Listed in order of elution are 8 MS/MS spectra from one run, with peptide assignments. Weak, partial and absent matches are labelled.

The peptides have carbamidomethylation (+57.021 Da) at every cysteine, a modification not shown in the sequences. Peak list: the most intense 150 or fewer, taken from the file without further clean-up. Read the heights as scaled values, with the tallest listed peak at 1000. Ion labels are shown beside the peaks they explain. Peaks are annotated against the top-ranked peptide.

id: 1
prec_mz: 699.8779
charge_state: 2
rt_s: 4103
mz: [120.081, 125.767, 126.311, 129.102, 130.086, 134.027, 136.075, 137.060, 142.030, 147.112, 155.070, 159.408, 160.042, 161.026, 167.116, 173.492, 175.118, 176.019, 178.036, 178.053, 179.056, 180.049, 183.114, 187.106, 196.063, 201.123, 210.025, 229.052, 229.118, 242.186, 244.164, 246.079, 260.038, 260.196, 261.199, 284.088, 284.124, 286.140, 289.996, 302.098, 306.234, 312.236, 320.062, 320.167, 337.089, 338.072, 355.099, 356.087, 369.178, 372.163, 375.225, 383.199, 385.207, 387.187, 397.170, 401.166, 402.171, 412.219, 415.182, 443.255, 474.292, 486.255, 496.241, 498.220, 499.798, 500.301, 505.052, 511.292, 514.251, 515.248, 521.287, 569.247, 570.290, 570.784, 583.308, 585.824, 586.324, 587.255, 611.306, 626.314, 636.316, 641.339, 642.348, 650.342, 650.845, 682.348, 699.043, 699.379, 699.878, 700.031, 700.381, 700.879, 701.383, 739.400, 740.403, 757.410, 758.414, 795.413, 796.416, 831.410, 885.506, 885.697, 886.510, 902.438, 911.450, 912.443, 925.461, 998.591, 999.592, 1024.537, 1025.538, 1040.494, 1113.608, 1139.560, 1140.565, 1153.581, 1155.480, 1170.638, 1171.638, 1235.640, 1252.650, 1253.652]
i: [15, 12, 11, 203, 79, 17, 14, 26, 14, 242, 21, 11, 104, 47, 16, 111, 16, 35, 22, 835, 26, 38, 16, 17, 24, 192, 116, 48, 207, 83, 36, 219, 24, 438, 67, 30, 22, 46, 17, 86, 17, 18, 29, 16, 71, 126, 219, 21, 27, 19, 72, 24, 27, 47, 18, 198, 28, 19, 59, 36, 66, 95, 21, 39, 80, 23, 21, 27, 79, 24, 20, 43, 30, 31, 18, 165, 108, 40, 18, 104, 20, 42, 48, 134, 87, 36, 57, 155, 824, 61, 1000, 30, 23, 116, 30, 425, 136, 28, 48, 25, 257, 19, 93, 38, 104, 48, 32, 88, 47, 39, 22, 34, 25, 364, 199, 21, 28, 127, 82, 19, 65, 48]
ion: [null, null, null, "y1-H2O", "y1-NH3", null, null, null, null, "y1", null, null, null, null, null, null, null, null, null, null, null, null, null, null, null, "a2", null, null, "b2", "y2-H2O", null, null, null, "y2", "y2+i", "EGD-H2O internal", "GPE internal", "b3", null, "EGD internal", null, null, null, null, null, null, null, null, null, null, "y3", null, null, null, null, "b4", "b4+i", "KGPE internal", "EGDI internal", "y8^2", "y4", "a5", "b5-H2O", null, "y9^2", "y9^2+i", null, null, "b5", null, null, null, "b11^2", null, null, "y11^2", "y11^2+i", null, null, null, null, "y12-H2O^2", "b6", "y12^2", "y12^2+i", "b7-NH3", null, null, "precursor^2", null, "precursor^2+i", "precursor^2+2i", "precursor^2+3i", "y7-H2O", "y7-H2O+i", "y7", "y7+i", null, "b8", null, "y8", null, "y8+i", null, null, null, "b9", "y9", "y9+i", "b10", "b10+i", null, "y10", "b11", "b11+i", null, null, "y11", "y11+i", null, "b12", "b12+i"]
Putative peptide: VEGDIKGPEVDIK
Match confidence: low
Not ruled out: VEGDLKGPEVDIK (low)
I/L variants: identical fragment masses.

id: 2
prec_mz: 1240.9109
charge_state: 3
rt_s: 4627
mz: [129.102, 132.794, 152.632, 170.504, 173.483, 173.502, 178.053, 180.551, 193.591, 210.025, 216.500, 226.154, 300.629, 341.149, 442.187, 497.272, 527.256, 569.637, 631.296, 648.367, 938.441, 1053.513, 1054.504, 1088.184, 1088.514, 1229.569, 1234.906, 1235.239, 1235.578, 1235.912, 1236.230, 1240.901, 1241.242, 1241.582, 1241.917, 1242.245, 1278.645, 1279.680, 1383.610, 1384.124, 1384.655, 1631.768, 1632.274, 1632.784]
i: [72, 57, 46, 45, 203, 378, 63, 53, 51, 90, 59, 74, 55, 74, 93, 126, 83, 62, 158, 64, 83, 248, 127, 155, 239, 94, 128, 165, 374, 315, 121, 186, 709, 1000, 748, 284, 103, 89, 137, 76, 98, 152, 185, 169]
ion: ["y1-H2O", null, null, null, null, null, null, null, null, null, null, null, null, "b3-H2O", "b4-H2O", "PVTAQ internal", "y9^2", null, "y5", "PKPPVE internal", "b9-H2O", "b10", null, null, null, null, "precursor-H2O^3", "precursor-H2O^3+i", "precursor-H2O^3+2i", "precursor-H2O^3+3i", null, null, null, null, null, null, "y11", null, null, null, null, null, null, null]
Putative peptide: ETQTPVTAQPKEDEEEEDDVATPKPPVEPEEEK
Match confidence: low
Not ruled out: none

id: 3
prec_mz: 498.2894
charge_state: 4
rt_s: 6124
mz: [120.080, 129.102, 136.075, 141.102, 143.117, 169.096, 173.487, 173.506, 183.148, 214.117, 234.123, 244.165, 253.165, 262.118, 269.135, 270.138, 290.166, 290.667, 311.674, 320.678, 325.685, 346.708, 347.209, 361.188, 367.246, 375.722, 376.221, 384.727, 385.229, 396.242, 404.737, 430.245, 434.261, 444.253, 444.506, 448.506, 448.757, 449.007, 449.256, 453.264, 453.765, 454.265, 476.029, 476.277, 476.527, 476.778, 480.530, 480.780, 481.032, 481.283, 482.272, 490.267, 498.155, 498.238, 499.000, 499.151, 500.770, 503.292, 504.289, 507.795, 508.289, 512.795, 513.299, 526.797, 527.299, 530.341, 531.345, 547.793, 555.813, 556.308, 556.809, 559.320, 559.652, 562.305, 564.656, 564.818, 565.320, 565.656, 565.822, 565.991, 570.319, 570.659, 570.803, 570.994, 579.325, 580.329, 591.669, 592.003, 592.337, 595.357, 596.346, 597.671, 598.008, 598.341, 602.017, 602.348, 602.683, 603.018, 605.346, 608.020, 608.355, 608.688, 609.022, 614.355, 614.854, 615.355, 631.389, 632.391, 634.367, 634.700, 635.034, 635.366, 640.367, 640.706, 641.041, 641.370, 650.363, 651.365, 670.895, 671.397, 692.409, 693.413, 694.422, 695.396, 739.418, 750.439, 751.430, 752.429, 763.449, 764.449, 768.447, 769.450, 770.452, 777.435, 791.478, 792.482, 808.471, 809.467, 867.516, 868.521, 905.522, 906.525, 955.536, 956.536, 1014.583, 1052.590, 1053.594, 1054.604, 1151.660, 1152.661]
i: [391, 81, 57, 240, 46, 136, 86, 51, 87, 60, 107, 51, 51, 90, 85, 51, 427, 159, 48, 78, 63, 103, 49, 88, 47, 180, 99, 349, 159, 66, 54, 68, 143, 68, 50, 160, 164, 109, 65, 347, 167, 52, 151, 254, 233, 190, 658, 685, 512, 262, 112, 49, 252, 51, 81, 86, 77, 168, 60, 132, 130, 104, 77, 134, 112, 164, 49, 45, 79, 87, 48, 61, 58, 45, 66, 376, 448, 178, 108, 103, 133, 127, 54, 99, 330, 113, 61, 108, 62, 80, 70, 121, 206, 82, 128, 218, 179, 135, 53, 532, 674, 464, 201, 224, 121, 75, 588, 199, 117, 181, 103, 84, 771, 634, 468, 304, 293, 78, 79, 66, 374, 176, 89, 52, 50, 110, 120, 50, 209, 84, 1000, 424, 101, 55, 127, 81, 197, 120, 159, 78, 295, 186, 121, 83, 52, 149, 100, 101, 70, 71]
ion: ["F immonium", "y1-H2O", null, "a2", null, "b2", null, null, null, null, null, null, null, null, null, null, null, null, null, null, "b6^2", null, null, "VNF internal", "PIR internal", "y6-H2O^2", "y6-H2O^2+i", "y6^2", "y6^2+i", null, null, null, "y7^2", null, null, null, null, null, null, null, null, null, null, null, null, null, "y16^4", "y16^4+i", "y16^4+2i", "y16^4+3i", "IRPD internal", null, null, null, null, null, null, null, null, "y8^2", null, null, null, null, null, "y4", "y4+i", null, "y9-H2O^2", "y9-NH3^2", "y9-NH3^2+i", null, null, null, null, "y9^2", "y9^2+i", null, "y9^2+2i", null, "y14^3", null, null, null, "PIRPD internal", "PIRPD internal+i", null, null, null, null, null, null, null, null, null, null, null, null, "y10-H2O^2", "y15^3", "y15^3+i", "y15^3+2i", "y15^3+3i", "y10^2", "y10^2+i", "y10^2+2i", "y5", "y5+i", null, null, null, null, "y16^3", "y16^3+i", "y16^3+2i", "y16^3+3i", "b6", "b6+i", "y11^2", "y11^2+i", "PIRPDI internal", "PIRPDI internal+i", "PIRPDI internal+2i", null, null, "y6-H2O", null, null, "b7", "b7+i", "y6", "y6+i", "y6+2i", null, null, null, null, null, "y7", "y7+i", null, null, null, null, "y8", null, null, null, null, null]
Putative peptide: APIRPDIVNFVHTNLRK
Match confidence: very high
Not ruled out: none

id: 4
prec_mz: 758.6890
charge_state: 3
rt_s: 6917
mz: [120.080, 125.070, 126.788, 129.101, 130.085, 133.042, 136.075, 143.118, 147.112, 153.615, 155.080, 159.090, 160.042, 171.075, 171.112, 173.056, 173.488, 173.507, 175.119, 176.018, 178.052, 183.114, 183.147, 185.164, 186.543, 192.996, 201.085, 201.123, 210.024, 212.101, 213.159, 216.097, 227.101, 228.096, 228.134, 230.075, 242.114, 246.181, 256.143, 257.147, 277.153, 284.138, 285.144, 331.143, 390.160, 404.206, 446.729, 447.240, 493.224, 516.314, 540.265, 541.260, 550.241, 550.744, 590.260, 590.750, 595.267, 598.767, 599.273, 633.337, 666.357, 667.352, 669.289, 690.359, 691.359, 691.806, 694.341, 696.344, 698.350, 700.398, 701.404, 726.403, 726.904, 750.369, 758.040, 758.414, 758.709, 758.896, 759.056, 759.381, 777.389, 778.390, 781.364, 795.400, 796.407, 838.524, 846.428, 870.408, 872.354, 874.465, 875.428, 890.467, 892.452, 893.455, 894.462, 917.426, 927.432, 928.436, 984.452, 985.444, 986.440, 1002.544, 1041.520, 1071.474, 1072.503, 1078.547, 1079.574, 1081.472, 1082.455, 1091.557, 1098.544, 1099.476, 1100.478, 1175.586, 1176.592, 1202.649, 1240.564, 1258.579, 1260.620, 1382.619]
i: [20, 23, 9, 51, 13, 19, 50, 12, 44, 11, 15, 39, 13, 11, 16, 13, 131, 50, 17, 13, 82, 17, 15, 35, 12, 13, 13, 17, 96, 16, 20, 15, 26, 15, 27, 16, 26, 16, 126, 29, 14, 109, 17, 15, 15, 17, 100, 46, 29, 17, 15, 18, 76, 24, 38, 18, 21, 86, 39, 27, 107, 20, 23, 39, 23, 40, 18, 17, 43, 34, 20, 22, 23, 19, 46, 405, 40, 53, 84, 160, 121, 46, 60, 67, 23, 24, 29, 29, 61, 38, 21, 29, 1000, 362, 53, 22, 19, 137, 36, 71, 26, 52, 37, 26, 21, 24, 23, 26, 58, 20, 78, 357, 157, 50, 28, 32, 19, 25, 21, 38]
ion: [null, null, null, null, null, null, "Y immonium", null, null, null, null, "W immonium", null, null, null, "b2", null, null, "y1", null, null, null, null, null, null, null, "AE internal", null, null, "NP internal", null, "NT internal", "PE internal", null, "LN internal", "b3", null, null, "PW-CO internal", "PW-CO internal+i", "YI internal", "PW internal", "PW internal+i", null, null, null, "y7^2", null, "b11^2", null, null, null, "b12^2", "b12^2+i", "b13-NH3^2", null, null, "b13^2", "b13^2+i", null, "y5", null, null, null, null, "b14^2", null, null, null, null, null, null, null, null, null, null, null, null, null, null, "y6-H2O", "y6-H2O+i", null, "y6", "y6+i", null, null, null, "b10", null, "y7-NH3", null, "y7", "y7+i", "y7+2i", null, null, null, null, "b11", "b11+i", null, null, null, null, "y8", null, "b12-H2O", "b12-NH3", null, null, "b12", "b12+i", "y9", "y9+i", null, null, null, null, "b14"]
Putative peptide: DGGGDGGRAELNPWPEYINTR
Match confidence: very high
Not ruled out: none

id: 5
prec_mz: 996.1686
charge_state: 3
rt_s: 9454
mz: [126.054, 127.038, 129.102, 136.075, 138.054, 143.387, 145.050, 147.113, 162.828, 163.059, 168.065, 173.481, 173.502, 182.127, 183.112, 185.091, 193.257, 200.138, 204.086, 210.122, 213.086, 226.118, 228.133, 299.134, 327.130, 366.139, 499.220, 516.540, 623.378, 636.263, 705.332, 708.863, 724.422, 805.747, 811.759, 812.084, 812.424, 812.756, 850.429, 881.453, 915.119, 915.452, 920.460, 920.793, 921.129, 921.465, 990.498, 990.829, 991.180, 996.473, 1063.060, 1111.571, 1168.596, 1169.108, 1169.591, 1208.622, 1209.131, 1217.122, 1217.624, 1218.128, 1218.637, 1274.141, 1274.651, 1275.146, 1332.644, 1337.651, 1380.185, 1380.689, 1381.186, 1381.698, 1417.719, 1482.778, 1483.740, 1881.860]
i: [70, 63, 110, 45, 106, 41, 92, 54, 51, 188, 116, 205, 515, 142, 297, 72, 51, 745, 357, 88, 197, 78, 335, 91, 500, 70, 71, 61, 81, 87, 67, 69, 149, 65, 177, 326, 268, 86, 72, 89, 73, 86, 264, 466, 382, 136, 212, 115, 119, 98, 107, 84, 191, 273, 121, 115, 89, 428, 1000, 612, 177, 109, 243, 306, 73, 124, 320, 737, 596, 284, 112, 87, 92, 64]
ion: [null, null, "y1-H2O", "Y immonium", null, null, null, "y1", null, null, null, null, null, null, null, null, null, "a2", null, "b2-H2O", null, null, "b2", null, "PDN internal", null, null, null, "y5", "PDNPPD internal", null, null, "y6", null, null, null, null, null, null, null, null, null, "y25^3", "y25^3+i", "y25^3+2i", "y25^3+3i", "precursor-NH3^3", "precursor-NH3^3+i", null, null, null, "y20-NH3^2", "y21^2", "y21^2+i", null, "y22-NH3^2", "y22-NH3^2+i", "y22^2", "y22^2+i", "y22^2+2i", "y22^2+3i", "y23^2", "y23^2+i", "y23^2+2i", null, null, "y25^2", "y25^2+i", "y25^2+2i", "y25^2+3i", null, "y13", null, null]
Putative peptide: QVPDNPPDLEEAAKTEAENTITYSLLK
Match confidence: high
Not ruled out: none

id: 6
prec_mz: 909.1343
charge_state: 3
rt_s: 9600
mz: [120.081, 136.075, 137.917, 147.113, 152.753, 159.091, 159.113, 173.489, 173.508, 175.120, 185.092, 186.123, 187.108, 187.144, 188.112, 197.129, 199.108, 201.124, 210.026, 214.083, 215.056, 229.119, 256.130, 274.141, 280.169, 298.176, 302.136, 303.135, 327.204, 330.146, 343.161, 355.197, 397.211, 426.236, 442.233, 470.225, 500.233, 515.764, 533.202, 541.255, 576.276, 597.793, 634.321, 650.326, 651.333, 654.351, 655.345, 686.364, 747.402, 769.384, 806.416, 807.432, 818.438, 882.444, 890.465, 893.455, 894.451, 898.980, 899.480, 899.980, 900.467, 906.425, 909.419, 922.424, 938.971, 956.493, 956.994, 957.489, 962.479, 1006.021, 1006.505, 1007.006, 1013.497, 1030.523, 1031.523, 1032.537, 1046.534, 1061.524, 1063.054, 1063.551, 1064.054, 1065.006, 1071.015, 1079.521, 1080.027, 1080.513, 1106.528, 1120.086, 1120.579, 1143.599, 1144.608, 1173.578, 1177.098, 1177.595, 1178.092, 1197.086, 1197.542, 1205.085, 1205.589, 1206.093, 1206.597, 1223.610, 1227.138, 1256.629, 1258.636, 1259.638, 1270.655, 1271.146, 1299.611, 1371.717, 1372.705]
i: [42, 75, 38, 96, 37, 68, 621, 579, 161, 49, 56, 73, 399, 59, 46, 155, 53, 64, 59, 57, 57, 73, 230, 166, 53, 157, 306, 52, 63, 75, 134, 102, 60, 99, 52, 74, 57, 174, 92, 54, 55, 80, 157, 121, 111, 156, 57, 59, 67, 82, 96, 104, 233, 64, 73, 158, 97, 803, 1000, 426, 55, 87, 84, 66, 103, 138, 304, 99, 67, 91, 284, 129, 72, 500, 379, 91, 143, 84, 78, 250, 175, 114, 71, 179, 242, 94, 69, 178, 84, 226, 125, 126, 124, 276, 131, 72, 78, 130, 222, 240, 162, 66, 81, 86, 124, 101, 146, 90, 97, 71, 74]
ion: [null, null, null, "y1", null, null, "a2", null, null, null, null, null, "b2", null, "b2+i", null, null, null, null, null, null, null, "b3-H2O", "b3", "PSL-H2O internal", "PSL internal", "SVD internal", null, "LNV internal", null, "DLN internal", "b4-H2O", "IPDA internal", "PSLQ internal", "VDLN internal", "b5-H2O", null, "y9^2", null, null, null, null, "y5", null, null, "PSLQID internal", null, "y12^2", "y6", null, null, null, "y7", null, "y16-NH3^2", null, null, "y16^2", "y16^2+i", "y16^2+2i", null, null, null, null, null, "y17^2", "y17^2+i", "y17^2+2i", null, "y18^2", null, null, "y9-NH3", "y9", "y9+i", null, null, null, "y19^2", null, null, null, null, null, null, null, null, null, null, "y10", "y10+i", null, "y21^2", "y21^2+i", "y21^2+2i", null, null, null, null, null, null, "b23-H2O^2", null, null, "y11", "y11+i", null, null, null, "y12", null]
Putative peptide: SVSVDLNVDPSLQIDIPDALSERDK
Match confidence: very high
Not ruled out: none

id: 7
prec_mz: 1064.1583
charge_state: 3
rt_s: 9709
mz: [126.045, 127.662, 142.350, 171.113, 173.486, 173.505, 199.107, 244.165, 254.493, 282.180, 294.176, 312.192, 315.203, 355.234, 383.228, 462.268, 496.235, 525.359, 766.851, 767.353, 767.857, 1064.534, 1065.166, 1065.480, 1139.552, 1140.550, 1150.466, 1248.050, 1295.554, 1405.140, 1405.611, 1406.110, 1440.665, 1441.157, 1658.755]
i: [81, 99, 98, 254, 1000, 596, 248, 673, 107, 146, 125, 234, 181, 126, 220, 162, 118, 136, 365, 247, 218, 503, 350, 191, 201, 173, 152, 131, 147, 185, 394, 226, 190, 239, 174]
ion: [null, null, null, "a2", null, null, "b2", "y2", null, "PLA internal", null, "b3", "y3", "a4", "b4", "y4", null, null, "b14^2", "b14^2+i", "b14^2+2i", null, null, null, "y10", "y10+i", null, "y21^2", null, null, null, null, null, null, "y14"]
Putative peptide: TPLAGQQFTSRDDDPYCVACFGELFAPK
Match confidence: high
Not ruled out: none

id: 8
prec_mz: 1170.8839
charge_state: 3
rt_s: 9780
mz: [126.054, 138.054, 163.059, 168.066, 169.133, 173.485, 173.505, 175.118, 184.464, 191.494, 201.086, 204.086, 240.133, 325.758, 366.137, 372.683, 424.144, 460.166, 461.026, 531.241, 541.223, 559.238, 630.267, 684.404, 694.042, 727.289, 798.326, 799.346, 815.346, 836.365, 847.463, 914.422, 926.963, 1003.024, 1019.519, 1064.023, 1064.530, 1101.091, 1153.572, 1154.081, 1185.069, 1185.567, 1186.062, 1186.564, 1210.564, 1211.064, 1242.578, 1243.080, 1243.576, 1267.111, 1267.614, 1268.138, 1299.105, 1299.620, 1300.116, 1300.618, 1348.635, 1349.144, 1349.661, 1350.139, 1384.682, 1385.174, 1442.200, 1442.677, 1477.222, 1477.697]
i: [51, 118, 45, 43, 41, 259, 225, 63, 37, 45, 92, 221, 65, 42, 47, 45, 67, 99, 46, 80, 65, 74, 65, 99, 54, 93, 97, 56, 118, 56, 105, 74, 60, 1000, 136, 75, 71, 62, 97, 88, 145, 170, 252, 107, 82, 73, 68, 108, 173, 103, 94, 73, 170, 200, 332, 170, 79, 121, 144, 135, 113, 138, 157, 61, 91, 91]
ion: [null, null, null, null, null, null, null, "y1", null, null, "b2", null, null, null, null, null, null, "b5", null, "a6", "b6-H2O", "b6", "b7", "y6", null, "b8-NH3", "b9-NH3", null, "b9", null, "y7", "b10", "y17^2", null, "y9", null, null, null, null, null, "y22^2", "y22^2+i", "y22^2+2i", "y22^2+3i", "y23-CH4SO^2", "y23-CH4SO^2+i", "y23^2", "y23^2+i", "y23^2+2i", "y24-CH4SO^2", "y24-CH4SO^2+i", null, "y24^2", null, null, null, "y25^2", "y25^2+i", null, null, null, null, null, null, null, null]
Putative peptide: AEGSDVANAVLDGADCIM[+15.9949]LSGETAKGDYPLEAVR
Match confidence: high
Not ruled out: none

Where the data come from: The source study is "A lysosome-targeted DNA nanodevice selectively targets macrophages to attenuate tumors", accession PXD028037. Taxon: Mus musculus. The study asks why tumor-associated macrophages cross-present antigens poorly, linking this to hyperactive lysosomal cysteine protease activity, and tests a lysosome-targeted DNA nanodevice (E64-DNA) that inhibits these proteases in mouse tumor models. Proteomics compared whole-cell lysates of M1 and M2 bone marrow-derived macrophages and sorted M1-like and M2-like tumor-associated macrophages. Digested with trypsin. MS instrument: Orbitrap Fusion Lumos | fragmentation: HCD.